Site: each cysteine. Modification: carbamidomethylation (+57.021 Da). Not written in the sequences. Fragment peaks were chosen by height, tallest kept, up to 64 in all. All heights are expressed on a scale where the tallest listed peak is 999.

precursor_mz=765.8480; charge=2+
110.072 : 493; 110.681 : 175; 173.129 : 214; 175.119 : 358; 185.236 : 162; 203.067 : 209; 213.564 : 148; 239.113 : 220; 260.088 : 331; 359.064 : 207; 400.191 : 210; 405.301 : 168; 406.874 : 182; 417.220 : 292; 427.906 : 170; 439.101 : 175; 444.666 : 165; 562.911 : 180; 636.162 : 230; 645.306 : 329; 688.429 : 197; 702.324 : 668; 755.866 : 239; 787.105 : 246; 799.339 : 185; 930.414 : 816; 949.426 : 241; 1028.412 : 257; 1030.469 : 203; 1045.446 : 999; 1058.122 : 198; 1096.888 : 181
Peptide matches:
- IGDSLDNNGNNNQR (highly likely)
PTMs: none
Precursor error: -0.3 ppm
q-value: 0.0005
Taxon: Dicentrarchus labrax
Neutral mass: 1529.681 Da
Stretches of unproven order: I1-L5, N12-Q13
Ion assignments: 175.119 is y1 | 203.067 is int(DS) | 260.088 is int(GDS) | 400.191 is y3-NH3 | 417.220 is y3 | 645.306 is y5 | 702.324 is y6 | 799.339 is y7-NH3 | 930.414 is y8 | 1028.412 is y9-NH3 | 1045.446 is y9

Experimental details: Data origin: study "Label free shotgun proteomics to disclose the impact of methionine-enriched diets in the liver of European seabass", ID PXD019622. Species of origin: Dicentrarchus labrax. Sample details: material: liver; time: 85 days of feeding. The proteins had been digested by trypsin. The mass spectrometer used for acquisition was Q Exactive.